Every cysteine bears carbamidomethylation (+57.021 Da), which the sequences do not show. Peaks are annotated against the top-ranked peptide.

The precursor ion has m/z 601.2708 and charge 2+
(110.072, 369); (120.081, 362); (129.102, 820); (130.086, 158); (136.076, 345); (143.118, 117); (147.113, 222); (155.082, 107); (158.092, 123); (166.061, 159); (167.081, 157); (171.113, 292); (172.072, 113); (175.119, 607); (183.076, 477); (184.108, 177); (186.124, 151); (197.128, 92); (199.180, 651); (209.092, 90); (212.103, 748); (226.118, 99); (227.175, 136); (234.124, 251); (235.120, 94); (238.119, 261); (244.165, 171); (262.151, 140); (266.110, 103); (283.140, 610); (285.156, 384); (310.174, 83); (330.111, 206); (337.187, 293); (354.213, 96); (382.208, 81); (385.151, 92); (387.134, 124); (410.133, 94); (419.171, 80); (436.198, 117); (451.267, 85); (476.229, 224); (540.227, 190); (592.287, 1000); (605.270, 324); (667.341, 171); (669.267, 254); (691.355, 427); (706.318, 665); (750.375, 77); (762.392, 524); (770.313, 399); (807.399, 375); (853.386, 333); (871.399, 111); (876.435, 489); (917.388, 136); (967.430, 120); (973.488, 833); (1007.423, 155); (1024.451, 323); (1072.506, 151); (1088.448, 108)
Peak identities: y6-CH4SO (706.318); y1 (175.119); y6 (770.313); b3 (285.156); immonium F (120.081); y7-CH4SO (853.386); y5-CH4SO (605.270); y9-CH4SO (1024.451); b2 (171.113); y5 (669.267); y4-CH4SO (476.229); y4 (540.227); y2 (262.151); y7 (917.388); y1-NH3 (158.092); y8-CH4SO (967.430); a2 (143.118); y9 (1088.448)
Sequences that fit: {"LGNFTEM[Oxidation]MSR": "60%", "LGNFTEMM[Oxidation]SR": "35%"}

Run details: The study's record names Spodoptera frugiperda and Trichoplusia ni. Protein cleavage by trypsin. The peak lists were processed by MaxQuant, which moves fragments of known charge to their 1+ m/z.